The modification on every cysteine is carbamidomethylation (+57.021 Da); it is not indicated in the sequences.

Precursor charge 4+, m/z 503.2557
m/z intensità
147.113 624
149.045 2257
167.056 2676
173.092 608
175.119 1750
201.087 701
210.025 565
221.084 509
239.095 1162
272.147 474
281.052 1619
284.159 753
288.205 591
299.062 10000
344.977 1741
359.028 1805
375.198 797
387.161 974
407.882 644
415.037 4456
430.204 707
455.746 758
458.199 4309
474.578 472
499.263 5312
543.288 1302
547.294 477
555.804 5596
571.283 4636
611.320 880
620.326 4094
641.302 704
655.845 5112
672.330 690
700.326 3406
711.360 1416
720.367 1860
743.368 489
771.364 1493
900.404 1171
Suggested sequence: DRDALEAELSLRHEAER
Est. probability: 0.99
Monoisotopic mass: 2008.9926 Da | Precursor mass error: +0.5 ppm | Bonds covered: 11 of 16 | Source protein: Uncharacterized protein (Esi_0008_0044, D7G6V9) | Position in protein: 14-30 | Taxon: Ectocarpus siliculosus
Peak identities:
mz,ion
555.804,y9^2+
499.263,y8^2+
655.845,y11^2+
571.283,b5
458.199,b4
620.326,y10^2+
700.326,b6
720.367,y12^2+
175.119,y1
771.364,b7
711.360,y12-H2O^2+
543.288,a5
900.404,b8
387.161,b3
611.320,y10-H2O^2+
375.198,y3
455.746,y7^2+
430.204,a4
641.302,y5
201.087,internal-EA
672.330,a6
173.092,internal-EA-CO
743.368,a7
547.294,y9-NH3^2+

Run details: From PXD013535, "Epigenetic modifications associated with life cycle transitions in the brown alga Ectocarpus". The biological material was derived from Ectocarpus siliculosus. Experimental condition: strain: Ec32; material: histones from isolated nuclei; extract: acid-extracted histones, SDS-PAGE gel band, protease digest. Proteins were proteolysed with trypsin. Which instrument and fragmentation? Q Exactive HF-X and HCD.